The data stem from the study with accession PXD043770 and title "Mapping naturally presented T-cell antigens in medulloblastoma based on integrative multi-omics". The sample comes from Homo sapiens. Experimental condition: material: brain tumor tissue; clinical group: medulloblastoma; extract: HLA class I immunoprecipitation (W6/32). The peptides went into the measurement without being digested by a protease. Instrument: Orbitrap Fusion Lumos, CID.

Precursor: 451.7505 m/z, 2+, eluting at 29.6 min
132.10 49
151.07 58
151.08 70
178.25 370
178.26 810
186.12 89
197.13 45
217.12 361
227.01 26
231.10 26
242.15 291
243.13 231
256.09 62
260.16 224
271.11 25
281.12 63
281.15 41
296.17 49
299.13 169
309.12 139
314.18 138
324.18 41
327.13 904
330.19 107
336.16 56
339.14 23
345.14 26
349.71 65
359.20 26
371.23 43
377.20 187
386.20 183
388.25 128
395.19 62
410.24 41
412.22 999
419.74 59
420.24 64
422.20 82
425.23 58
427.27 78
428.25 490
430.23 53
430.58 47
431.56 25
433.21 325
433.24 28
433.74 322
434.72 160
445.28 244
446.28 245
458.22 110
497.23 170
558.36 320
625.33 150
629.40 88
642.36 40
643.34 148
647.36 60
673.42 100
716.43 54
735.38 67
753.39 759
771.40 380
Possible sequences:
1) EGSALGKQL | 0.99
Chemical formula: C38H67N11O14; Calculated mass: 901.4869 Da; Precursor mass error: -0.5 ppm; Backbone bonds with an ion: 7 of 8; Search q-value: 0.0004; Observed mass: 901.486 Da; Residues whose order the peaks leave open: E1-G2
Fragment matches: 327.13 b4-H2O, 753.39 b8-H2O, 428.25 y4-NH3, 771.40 b8, 558.36 y5, 242.15 y2-H2O, 445.28 y4, 243.13 y2-NH3, 260.16 y2, 377.20 b8-H2O 2+, 386.20 b8 2+, 497.23 b6-H2O, 625.33 b7-H2O, 643.34 b7, 314.18 GKQ internal, 388.25 y3, 458.22 b5, 186.12 GK internal, 629.40 y6, 427.27 y4-H2O, 349.71 y7-H2O 2+, 256.09 b3-H2O, 716.43 y7, 430.23 a5, 132.10 y1, 371.23 y3-NH3, 345.14 b4